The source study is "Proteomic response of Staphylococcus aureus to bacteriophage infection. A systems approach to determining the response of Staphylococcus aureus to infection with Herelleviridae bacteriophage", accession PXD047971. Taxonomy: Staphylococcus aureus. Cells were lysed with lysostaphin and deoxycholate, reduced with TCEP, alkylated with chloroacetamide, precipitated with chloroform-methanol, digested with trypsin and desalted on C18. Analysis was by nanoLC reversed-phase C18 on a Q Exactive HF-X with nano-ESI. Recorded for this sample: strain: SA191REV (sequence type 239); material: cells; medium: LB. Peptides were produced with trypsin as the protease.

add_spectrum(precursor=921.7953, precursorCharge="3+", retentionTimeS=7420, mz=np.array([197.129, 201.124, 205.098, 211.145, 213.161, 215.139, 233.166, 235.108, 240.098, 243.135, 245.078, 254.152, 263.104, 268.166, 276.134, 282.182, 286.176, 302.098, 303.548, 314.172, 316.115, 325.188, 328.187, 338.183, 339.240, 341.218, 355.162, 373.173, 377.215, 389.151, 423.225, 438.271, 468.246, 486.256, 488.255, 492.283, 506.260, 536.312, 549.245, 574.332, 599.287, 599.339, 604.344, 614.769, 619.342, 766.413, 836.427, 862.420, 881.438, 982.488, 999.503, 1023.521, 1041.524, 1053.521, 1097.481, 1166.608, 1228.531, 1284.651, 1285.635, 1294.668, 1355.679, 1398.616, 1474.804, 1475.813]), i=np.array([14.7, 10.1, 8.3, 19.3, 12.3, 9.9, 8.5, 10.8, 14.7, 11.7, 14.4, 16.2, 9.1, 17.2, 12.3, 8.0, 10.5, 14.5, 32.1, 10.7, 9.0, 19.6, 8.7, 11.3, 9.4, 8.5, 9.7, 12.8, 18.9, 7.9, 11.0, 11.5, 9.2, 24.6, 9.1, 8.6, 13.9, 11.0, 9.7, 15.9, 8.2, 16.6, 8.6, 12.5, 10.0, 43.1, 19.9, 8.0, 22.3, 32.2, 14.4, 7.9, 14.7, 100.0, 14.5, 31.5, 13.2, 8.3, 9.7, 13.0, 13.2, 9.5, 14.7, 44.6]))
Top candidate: TAIEAIVDDAPIMEQIATDFLETTR
Reliability: firm
Other candidates: none close
PTMs: none | Formula: C120H195N29O43S | Cleavages seen: 13 of 24 | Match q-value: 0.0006
Marked peaks:
y9+: 1053.521
y6+: 766.413
y8+: 982.488
y10+: 1166.608
b5+: 486.256
y7+: 881.438
y3+: 377.215
b3-H2O+: 268.166
b6+: 599.339
int DDA: 302.098
b10+: 999.503
y4+: 506.260
y11+: 1294.668
int AIE: 314.172
b3+: 286.176
y5+: 619.342
b5-H2O+: 468.246
int IVD: 328.187
int PIMEQ: 599.287
int API: 282.182
int MEQ: 389.151